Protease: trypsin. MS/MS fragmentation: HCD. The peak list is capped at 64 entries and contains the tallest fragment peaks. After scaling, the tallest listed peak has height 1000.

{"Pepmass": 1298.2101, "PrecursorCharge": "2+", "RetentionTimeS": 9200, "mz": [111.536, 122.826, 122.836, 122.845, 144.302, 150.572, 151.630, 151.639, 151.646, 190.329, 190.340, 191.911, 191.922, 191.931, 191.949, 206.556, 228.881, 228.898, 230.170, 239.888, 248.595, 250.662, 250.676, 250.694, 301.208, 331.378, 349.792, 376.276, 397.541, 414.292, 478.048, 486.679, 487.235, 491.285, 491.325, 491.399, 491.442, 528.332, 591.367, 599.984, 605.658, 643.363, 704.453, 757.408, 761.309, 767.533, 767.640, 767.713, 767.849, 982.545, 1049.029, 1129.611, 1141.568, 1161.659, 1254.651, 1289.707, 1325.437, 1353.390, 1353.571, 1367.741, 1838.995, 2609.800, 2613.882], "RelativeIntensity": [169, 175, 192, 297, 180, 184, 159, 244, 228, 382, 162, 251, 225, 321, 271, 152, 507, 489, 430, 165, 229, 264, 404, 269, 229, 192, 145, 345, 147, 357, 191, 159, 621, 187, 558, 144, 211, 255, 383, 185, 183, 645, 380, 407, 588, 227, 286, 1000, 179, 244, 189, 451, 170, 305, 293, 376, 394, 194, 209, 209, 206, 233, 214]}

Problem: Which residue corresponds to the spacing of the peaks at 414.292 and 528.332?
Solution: A difference of 114.040 is observed; it matches asparagine (N), residue mass 114.043.

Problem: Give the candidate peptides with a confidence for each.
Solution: (+229.16)-AINDNPASELLVFYDLGSAK(+229.16)
Confidence: very strong

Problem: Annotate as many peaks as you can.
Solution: {"y(1)": 376.276, "y(4)": 591.367, "y(5)": 704.453, "y(7)": 982.545, "y(8)": 1129.611, "y(15)": 1838.995, "b(1)": 301.208, "b(2)": 414.292, "b(3)": 528.332, "b(4)": 643.363, "b(5)": 757.408, "b(9)": 1141.568, "b(10)": 1254.651, "b(11)": 1367.741, "parent-NH3(2+)": 1289.707, "whole tag": 230.170}

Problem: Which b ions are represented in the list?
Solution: b1, b2, b3, b4, b5, b9, b10 and b11.

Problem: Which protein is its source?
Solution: phosphoenolpyruvate--glycerone phosphotransferase (dhaM, A0A7Y7QGQ4), residues 52 to 71.